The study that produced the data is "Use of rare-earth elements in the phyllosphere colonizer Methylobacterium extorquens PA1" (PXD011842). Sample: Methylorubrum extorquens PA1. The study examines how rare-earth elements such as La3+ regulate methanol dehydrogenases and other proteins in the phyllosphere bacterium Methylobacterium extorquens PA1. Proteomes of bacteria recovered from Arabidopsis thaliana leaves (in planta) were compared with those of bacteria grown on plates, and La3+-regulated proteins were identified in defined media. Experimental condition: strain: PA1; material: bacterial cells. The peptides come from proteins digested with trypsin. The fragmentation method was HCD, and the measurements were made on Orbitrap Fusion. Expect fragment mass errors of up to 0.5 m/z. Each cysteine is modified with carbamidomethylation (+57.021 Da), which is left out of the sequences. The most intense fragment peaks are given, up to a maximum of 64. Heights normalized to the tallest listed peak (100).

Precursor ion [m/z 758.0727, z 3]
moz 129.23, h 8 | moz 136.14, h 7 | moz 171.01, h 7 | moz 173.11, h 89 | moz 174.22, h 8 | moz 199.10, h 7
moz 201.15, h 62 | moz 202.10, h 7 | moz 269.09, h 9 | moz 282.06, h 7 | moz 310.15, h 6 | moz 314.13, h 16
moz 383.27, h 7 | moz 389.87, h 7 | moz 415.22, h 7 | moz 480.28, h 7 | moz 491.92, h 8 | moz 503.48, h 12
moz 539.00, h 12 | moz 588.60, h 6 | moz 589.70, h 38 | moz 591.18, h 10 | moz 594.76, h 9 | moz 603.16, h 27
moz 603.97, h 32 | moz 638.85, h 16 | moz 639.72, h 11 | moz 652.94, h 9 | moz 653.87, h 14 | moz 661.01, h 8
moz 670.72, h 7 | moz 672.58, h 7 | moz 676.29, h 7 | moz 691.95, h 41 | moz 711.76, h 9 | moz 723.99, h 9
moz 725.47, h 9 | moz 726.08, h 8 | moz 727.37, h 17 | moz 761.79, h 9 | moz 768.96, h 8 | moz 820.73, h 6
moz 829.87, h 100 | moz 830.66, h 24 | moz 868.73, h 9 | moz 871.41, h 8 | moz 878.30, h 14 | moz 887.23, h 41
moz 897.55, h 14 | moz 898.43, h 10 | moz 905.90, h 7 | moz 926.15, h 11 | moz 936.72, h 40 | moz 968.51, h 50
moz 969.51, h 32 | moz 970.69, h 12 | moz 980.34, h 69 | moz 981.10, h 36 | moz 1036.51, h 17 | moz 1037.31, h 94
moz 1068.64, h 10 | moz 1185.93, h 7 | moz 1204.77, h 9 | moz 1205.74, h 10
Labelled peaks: 310.15 = y2 +YK, 480.28 = y4 +GI, 727.37 = y6 +SC, 897.55 = y8 +AV, 968.51 = y9 +A, 1204.77 = y11 +HV, 829.87 = y15^2+, 887.23 = y16^2+ +D, 936.72 = y17^2+ +V, 980.34 = y18^2+ +S, 653.87 = y18^3+, 1036.51 = y19^2+ +I, 201.15 = b2 +SI, 314.13 = b3 +I, 1068.64 = b10, 1205.74 = b11 +H, 652.94 = b12^2+ +V, 723.99 = b14^2+ +AA, 383.27 = b4-H2O, 173.11 = a2, 603.16 = y11^2+ or b11^2+, 136.14 = imm(Y), 898.43 = y8 M+1, 969.51 = y9 M+1
Sequence: SIISVDPLKDHVAAVSCGIYK [confident]
Monoisotopic mass: 2271.1933 Da | Explained intensity: 54% | Bonds covered: 13 of 20 | Protein: Ribonuclease PH (rph, A9VZR7) | Taxon: Methylorubrum extorquens | Precursor neutral mass: 2271.196 Da | Stretches of unproven order: S1-I2, P7-D10, S16-C17, G18-I19, Y20-K21